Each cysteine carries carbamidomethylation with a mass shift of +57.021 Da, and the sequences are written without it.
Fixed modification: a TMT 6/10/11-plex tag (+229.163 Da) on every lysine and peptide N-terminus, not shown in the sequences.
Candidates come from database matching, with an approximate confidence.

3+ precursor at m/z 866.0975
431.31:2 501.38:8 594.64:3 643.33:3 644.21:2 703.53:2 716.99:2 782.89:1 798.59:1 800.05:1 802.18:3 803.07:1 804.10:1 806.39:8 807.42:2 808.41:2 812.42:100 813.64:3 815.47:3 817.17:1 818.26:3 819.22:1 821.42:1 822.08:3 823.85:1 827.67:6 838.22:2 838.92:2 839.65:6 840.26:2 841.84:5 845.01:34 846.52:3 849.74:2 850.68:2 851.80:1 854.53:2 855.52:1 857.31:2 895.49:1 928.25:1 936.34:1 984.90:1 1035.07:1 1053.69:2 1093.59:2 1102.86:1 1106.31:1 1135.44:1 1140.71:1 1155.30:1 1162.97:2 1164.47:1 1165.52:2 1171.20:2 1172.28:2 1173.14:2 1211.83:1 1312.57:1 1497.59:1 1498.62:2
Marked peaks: no ion series assigned
Best candidate: unknown

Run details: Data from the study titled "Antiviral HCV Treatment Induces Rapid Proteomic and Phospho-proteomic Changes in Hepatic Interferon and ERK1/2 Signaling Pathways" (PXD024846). Source organism: Homo sapiens. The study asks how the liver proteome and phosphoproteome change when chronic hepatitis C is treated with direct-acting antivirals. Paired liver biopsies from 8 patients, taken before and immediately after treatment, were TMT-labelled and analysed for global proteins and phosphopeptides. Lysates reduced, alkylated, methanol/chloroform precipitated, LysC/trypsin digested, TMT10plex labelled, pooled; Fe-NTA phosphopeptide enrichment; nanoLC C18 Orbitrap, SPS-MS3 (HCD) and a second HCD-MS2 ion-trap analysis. Conditions of this sample: material: liver biopsy; clinical group: chronic hepatitis C virus infection; treatment: before and after direct-acting antiviral therapy mixed in TMT plex. Instrument used: Orbitrap Fusion. Fragment m/z values are accurate only to about 0.5.